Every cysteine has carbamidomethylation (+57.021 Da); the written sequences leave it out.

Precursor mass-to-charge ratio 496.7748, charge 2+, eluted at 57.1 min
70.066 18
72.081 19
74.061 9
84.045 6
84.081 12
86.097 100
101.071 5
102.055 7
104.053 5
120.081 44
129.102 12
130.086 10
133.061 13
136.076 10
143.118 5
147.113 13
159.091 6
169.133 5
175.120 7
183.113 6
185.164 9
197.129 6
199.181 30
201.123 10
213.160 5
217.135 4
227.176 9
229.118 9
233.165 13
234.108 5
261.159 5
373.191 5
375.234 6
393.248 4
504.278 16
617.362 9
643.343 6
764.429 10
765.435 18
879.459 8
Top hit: LDFLQ(+0.98)SIR
Confidence: 99%
Mods: deamidation on Q5
Monoisotopic mass: 991.5338 Da
Bond coverage: 6 of 7
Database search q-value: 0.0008
Source protein: Valine--tRNA ligase (PSYICH_LOCUS2540, A0A9P0G7Q9)
Location: 995-1002
Protein's organism: Psylliodes chrysocephalus
Observed mass: 991.535 Da
Residues the ladder does not order: S6-I7
Ions assigned: 86.097: immonium L/I, 120.081: immonium F, 175.120: y(1), 201.123: a(2), 229.118: b(2), 233.165: internal FL-CO, 261.159: internal FL, 375.234: y(3), 504.278: y(4), 617.362: y(5), 764.429: y(6), 879.459: y(7)

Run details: In terms of species, the sample is from Psylliodes chrysocephalus. Cleavage enzyme: trypsin. Which instrument and fragmentation? Q Exactive and HCD.